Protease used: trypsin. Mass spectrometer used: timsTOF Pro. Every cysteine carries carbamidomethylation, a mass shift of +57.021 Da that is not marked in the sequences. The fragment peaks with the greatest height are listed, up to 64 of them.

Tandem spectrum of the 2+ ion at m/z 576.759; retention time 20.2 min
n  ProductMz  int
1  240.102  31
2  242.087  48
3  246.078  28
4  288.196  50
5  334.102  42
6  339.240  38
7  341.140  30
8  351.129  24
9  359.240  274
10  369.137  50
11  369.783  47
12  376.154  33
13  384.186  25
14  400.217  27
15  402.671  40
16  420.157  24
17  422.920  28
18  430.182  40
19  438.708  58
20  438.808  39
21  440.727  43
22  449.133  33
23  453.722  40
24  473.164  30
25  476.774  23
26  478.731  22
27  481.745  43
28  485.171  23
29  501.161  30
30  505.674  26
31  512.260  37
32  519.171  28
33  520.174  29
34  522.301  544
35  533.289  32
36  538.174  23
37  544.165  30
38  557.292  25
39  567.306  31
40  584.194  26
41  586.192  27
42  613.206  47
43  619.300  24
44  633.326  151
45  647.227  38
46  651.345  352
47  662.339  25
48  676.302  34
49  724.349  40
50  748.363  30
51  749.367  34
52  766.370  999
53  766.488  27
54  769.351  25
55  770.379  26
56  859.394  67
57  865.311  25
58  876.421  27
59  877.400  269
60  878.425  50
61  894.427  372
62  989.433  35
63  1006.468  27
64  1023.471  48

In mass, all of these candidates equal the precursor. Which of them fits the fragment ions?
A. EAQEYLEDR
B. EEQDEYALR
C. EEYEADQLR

B
Count of matched b and y ions: 1 for A, 7 for B and 3 for C.

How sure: 0.99
Peak labels:
  359.240 y3+ +ALR
  522.301 y4+ +Y
  651.345 y5+ +E
  766.370 y6+ +D
  894.427 y7+ +Q
  1023.471 y8+ +E
  865.311 b7+
  748.363 y6-H2O+
  876.421 y7-H2O+
  877.400 y7-NH3+
  438.708 y7-H2O++
  369.137 b3-H2O+
  613.206 b5-H2O+